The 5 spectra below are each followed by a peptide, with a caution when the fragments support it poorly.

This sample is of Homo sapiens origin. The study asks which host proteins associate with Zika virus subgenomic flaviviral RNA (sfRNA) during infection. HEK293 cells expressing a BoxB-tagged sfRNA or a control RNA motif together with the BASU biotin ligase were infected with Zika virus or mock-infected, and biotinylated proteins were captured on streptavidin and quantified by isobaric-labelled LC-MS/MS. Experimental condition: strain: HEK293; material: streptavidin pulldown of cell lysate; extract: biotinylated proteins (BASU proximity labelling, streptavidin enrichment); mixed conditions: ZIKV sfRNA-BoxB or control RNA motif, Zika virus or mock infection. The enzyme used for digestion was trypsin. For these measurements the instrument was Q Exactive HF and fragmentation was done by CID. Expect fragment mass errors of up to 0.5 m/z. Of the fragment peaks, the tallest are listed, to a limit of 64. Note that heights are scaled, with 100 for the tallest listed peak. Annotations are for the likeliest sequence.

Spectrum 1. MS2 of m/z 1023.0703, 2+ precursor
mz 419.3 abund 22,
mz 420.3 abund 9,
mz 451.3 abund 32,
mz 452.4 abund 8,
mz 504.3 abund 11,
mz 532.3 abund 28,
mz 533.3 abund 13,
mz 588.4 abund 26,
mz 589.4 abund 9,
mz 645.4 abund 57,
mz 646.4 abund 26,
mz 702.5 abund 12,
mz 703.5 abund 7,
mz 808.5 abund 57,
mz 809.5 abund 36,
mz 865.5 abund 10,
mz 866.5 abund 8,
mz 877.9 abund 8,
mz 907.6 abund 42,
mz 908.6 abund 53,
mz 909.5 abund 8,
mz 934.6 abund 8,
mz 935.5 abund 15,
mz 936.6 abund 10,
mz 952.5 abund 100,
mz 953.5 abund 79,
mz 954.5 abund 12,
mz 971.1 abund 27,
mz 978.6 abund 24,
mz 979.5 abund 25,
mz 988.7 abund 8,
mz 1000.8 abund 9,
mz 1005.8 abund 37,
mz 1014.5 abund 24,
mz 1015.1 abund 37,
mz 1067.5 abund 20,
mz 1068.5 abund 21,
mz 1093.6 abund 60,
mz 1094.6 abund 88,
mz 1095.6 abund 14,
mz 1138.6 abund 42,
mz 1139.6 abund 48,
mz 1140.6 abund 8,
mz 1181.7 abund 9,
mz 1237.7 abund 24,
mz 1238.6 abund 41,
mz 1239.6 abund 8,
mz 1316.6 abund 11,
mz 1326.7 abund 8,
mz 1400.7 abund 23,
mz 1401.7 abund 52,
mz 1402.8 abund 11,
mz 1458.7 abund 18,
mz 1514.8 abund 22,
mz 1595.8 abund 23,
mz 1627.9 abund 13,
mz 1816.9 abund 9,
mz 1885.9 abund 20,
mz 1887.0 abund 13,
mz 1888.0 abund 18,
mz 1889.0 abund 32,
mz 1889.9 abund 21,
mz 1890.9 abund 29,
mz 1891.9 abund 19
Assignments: 419.3 (b(1)), 451.3 (y(1)), 452.4 (y(1) 13C), 504.3 (a(2)), 532.3 (b(2)), 533.3 (b(2) 13C), 588.4 (y(2)), 589.4 (y(2) 13C), 645.4 (b(3)), 646.4 (b(3) 13C), 702.5 (y(3)), 808.5 (b(4)), 809.5 (b(4) 13C), 865.5 (y(4)), 907.6 (b(5)), 934.6 (y(5)-H2O), 935.5 (y(5)-NH3), 936.6 (y(5)-NH3 13C), 952.5 (y(5)), 978.6 (b(6)), 1067.5 (y(6)), 1093.6 (b(7)), 1138.6 (y(7)), 1237.7 (y(8)), 1326.7 (b(9)-NH3), 1400.7 (y(9))
ID: [TMTpro]-NLLYVADSYNHK[TMTpro] [0.99]
Elemental formula: C81[13C]14H147N19[15N]4O26; Calculated monoisotopic mass: 2044.1239 Da; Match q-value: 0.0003

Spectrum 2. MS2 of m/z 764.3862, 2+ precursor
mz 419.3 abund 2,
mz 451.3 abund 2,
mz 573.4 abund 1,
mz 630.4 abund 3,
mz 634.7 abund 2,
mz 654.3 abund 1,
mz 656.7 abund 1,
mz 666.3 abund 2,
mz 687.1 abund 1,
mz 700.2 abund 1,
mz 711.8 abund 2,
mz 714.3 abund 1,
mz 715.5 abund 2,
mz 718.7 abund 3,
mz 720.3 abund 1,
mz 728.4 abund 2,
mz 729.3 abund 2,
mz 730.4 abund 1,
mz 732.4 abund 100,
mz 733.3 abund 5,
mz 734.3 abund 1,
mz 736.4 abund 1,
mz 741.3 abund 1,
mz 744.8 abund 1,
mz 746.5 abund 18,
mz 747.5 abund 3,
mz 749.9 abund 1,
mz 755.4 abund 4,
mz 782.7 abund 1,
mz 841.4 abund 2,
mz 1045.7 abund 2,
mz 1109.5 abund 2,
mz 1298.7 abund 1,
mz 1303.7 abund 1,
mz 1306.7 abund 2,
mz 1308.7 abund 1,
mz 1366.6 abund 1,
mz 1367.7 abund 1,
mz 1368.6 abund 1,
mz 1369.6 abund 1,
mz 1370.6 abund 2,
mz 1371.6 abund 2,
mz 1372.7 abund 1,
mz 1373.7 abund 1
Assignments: 630.4 (b(5)), 755.4 (prec-H2O 2+), 841.4 (b(8)), 1109.5 (y(13))
ID: [TMTpro]-GGPGGPGGPGGPM[Oxidation]GR [0.65] / none of these [0.35]

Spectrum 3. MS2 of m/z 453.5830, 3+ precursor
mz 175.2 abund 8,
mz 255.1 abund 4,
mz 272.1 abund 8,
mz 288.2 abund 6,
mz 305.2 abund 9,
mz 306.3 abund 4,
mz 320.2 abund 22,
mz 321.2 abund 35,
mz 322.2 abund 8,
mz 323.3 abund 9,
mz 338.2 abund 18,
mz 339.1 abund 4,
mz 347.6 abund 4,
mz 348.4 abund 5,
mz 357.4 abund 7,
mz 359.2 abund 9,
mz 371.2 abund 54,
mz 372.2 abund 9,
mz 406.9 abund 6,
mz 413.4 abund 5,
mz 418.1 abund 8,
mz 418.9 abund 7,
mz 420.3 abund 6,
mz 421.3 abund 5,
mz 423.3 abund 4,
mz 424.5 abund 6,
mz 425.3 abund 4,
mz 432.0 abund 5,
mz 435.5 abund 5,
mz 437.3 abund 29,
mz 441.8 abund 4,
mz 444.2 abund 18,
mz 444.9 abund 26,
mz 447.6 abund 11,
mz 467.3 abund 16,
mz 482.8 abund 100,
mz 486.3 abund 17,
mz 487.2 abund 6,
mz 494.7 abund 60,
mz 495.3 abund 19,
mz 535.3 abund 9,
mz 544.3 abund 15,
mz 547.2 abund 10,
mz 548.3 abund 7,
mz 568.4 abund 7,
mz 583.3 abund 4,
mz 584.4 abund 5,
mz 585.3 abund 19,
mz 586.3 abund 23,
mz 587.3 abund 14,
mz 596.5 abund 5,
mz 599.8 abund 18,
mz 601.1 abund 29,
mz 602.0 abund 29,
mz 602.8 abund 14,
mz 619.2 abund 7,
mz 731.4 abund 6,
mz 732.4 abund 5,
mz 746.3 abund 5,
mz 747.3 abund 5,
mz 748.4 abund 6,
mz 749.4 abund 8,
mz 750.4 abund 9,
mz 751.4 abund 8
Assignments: 175.2 (y(1)), 272.1 (y(2)), 371.2 (y(3)), 372.2 (y(3) 13C), 437.3 (b(5) 2+), 447.6 (prec-H2O 3+), 486.3 (y(4)), 487.2 (y(4) 13C), 494.7 (b(6) 2+), 535.3 (b(7)-H2O 2+), 544.3 (b(7) 2+), 601.1 (y(5))
ID: [TMTpro]-RPAEDDVPR [0.80] / none of these [0.20]

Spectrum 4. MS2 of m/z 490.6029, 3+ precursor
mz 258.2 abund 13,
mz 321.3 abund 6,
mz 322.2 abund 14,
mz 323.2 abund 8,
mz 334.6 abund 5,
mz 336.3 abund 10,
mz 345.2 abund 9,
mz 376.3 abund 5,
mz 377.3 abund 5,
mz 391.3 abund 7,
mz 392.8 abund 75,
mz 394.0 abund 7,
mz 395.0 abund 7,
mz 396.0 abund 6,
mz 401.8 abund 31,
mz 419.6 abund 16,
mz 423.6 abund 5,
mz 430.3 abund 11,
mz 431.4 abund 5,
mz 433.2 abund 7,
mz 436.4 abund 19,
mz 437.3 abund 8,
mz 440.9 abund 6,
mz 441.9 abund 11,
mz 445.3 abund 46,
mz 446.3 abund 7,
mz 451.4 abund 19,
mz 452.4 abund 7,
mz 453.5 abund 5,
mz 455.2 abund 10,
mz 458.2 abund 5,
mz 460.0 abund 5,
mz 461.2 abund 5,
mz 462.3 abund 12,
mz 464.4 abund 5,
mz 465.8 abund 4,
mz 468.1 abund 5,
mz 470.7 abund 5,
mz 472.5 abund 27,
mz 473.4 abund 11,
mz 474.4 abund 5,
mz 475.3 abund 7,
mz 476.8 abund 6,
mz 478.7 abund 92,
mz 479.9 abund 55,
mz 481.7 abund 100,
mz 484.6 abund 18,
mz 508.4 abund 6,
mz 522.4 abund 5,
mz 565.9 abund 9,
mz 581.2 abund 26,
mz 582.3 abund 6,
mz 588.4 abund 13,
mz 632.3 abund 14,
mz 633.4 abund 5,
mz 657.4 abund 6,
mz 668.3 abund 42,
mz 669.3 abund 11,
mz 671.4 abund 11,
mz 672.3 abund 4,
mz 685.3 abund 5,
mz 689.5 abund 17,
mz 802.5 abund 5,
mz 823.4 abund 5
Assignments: 322.2 (y(2)), 376.3 (b(1)), 391.3 (y(7) 2+), 392.8 (b(5)-H2O 2+), 401.8 (b(5) 2+), 436.4 (b(6)-H2O 2+), 441.9 (y(8) 2+), 445.3 (b(6) 2+), 484.6 (prec-H2O 3+), 565.9 (b(9)-H2O 2+), 581.2 (y(5)), 582.3 (y(5) 13C), 588.4 (b(3)), 668.3 (y(6)), 669.3 (y(6) 13C), 671.4 (b(4)-H2O), 672.3 (b(4)-H2O 13C), 689.5 (b(4)), 802.5 (b(5))
ID: [TMTpro]-ALVTLSSGDM[Oxidation]R [0.85] / none of these [0.15]
Elemental formula: C55[13C]7H109N15[15N]2O21S; Calculated monoisotopic mass: 1468.7880 Da; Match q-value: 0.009

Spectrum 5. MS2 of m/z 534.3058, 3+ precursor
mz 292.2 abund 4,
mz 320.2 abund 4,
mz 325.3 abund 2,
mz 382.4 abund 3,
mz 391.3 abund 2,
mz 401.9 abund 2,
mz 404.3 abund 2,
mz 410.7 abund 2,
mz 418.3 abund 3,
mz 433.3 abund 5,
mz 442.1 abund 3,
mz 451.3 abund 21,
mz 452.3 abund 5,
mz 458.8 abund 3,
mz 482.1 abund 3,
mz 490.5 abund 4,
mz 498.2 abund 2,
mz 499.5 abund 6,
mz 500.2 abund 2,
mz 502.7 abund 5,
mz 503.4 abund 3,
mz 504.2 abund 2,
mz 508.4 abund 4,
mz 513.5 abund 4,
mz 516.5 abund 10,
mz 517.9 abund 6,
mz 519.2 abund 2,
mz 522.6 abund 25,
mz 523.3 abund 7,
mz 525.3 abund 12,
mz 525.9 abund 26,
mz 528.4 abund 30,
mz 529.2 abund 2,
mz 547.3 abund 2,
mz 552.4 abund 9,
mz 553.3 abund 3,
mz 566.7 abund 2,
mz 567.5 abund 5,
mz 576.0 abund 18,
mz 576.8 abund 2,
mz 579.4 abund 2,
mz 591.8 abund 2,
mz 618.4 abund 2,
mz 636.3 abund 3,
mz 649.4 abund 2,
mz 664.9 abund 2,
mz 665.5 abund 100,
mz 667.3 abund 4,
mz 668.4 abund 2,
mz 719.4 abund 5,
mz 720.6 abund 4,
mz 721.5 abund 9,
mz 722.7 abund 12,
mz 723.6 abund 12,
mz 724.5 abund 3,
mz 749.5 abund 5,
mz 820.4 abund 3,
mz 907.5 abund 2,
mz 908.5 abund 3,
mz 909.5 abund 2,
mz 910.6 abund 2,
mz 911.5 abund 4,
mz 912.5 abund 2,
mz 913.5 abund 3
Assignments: 391.3 (y(4) 2+), 451.3 (y(1)), 452.3 (y(1) 13C), 516.5 (b(7)-H2O 2+), 525.3 (b(7) 2+), 528.4 (prec-H2O 3+), 552.4 (y(2)), 553.3 (y(2) 13C), 576.0 (b(8) 2+), 667.3 (y(3)), 668.4 (y(3) 13C), 719.4 (b(4)), 820.4 (b(5))
ID: [TMTpro]-VVSETNDTK[TMTpro] [0.95]
Elemental formula: C56[13C]14H119N13[15N]4O24; Calculated monoisotopic mass: 1599.8965 Da; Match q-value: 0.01